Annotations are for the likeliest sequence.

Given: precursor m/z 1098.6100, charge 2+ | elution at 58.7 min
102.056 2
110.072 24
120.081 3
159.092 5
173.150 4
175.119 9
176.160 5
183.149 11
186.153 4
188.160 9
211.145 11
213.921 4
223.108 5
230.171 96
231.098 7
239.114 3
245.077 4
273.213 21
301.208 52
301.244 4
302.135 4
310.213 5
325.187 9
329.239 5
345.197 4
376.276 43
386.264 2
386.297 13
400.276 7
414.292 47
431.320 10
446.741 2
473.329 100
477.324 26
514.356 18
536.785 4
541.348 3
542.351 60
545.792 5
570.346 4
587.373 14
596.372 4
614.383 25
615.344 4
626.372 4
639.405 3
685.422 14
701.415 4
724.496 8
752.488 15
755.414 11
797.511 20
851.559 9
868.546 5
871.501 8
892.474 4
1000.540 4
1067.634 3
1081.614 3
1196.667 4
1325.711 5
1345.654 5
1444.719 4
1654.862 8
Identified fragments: 102.056 imm E, 110.072 imm H, 159.092 imm W, 183.149 internal-PI-CO, 211.145 internal-PI, 230.171 whole tag, 239.114 internal-HT, 273.213 a1, 301.208 b1, 310.213 internal-PIV, 376.276 y1, 386.297 a2, 414.292 b2, 477.324 y2, 514.356 a3, 542.351 b3, 596.372 y3-H2O, 614.383 y3, 639.405 b4, 685.422 y4, 724.496 a5, 752.488 b5, 851.559 b6, 871.501 y5, 1000.540 y6, 1067.634 b8, 1196.667 b9, 1325.711 b10, 1345.654 y9, 1444.719 y10, 1654.862 y12
Matches:
- (tmt)-ALQPIVSEEEWAHTK(tmt) | very strong
Mods: a TMT 6/10/11-plex tag on the N-terminus and a TMT 6/10/11-plex tag on K15
Theoretical neutral mass: 2195.1992 Da
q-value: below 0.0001
Protein: Carnitine O-acetyltransferase (Crat, P47934)
Residues: 53-67
Measured neutral mass: 2195.205 Da
Order not shown by the fragments: S7-E8

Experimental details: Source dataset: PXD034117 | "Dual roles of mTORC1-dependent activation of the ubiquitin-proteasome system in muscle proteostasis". The sample originates from Mus musculus. Proteolytic enzyme: trypsin. The instrument was Q Exactive HF.